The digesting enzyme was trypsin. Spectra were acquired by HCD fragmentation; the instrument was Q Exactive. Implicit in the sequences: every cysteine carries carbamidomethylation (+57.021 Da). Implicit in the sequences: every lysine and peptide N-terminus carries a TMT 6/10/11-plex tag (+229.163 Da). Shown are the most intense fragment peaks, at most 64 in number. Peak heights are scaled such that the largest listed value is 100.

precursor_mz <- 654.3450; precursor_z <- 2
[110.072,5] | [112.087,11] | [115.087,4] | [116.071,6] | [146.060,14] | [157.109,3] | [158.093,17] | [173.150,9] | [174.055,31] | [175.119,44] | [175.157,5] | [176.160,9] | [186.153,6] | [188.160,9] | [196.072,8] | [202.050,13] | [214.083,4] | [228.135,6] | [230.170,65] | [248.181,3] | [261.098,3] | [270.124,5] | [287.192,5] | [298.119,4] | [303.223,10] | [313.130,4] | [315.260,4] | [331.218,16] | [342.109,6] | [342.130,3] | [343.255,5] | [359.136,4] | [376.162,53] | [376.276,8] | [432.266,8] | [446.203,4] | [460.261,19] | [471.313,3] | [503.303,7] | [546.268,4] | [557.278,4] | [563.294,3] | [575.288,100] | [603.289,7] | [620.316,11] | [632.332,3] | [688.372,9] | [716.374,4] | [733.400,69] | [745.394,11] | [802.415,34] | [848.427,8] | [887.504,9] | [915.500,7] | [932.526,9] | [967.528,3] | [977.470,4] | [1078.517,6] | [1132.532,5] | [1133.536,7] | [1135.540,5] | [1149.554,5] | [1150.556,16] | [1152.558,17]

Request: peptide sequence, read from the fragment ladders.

In neutral form, the 2+ precursor at m/z 654.3450 has a mass of 1306.675 Da.

y-ion ladder, read starting at the C-terminus, from H2O plus a proton (19.018):
y1 175.119: +156.101 = R
y ion 563.294: +388.175 = an unread stretch
y ion 620.316: +57.022 = G
y ion 733.400: +113.084 = L/I
y ion 848.427: +115.027 = D
y ion 977.470: +129.043 = E
Interval from the last y ion to the full peptide (MH+): 330.21 = T with the terminal +229.16

We read the b series from the N-terminus, starting from a proton (1.007):
b1 331.218: +330.211 = T with the terminal +229.16
b2 460.261: +129.043 = E
b3 575.288: +115.027 = D
b4 688.372: +113.084 = L/I
b5 745.394: +57.022 = G
b6 802.415: +57.021 = G
b7 915.500: +113.085 = L/I
Interval from the last b ion to the full peptide (MH+ less H2O): 374.17 = an unread stretch

Given the precursor mass, the b ion at 915.500 and the y ion at 175.119 break bonds that are 218.07 apart: a mass that would fit A + M(+15.99), or M + S

These singly charged ions give only part of the sequence: TEDLGGL<gap 218.07>R. Any L could be I.

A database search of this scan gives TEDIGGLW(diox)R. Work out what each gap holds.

Gap 218.07 -> W(diox) (218.069)
Peptide mass: 1306.672 Da (calculated).

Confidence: very likely, 90%
Fragment annotation: 175.119 (y1), 563.294 (y4), 620.316 (y5), 733.400 (y6), 848.427 (y7), 977.470 (y8), 331.218 (b1), 460.261 (b2), 575.288 (b3), 688.372 (b4), 745.394 (b5), 802.415 (b6), 915.500 (b7), 157.109 (y1-H2O), 158.093 (y1-NH3), 376.162 (y2-NH3), 546.268 (y4-NH3), 603.289 (y5-NH3), 716.374 (y6-NH3), 557.278 (b3-H2O), 303.223 (a1), 432.266 (a2), 887.504 (a7), 228.135 (internal IGG), 446.203 (internal GGLW(diox)), 112.087 (imm. R-NH3), 230.170 (tag ion)